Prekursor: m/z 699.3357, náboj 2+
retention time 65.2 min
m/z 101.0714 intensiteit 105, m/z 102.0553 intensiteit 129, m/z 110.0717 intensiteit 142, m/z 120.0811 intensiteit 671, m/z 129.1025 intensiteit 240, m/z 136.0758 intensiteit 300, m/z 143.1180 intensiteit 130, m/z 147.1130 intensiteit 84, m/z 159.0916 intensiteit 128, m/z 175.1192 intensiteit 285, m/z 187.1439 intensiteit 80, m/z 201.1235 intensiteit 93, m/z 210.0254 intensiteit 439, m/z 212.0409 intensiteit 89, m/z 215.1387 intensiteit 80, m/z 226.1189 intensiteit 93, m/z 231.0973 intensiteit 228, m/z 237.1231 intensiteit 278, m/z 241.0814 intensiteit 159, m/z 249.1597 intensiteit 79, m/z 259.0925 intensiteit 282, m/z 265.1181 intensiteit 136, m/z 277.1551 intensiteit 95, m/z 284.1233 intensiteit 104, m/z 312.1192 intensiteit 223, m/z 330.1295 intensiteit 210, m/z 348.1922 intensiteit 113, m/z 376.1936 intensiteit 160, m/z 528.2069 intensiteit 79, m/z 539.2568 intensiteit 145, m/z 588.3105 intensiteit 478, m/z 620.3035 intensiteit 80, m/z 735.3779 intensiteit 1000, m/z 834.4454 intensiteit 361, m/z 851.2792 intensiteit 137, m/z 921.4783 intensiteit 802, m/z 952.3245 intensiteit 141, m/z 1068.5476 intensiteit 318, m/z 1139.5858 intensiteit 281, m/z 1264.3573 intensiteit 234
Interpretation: EEAFSVFGQVER [99%]
Formula: C62H92N16O21 | Theoretical neutral mass: 1396.6623 Da | Bond coverage: 7 of 11 | From protein: Non-POU domain-containing octamer-binding protein (NONO, Q15233) | Stretches of unproven order: G8-E11
Peak annotations:
- immonium Q, 101.0714
- a1, 102.0553
- immonium F, 120.0811
- y1, 175.1192
- a2, 231.0973
- b2-18, 241.0814
- b2, 259.0925
- b3-18, 312.1192
- b3, 330.1295
- y5, 588.3105
- y6, 735.3779
- y7, 834.4454
- y8, 921.4783
- y9, 1068.5476
- y10, 1139.5858

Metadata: The sample was taken from Homo sapiens. The sample: material: lung tissue; clinical group: lung adenocarcinoma tumor; method: nanoLC-MS/MS, Q Exactive Plus, data-dependent, label-free. Precursor fragmentation: HCD.